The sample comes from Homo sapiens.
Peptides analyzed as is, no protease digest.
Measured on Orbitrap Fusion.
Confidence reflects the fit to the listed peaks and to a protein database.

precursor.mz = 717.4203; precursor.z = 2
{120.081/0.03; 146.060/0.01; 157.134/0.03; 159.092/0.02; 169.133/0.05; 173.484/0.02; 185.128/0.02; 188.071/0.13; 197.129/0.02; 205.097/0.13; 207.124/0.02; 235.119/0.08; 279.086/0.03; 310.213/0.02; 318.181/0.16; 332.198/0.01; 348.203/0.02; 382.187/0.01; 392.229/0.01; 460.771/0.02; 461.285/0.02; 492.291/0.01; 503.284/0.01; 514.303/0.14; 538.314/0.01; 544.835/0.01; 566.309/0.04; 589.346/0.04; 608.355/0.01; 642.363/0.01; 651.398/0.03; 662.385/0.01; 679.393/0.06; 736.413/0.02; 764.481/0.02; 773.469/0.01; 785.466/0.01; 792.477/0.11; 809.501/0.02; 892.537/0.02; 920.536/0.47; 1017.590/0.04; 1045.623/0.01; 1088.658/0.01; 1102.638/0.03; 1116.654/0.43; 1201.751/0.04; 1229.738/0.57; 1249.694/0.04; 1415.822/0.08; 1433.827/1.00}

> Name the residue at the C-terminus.
Residue: tryptophan (W).

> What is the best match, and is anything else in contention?
ALFPHLLQPVLW (99%)

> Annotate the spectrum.
parent: 1433.827
b11: 1229.738
b8: 920.536
b10: 1116.654
y2: 318.181
y4: 514.303
y1: 205.097
b7: 792.477
PH internal: 235.119
b6: 679.393
PV-CO internal: 169.133
b9: 1017.590
PHLLQ internal: 589.346
a11: 1201.751
b5: 566.309
y9: 1102.638
immonium F: 120.081
a6: 651.398
a2: 157.134
PHL internal: 348.203
b8²⁺: 460.771
PV internal: 197.129
PHLL internal: 461.285
b2: 185.128
a7: 764.481
a8: 892.537
PVL internal: 310.213
PH-CO internal: 207.124
immonium W: 159.092
b3: 332.198
a5: 538.314
a10: 1088.658
y5: 642.363
HLLQ internal: 492.291
FPH internal: 382.187

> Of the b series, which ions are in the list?
b2, b3, b5, b6, b7, b8, b9, b10 and b11.

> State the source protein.
Exportin-2 (CSE1L, P55060), residues 684 to 695.

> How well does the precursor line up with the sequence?
Compared with the calculated m/z (717.4188), the error amounts to +2.1 ppm.

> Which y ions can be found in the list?
y1, y2, y4, y5 and y9.